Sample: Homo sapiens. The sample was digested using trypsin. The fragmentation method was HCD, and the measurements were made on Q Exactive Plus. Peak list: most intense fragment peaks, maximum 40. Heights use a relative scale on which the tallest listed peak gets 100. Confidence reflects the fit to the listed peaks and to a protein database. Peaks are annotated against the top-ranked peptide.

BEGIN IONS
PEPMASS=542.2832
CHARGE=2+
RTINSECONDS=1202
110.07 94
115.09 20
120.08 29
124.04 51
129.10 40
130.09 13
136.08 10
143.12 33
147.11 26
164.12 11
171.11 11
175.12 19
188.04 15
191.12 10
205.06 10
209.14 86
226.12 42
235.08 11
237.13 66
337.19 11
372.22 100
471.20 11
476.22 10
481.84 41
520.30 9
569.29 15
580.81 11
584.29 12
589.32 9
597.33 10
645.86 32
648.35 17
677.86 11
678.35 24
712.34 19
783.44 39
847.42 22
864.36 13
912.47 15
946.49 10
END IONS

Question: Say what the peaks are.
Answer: 110.07 = imm. H | 129.10 = y1-H2O | 130.09 = y1-NH3 | 147.11 = y1 | 209.14 = a2 | 226.12 = internal-QP | 235.08 = internal-SM[+15.9949] | 237.13 = b2 | 372.22 = y3 | 471.20 = b4 | 476.22 = internal-SM[+15.9949]LQ | 584.29 = b5 | 648.35 = b6-CH4SO | 712.34 = b6 | 783.44 = y7-CH4SO

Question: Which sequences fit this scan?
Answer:
  HVSM[+15.9949]LQPQK [firm]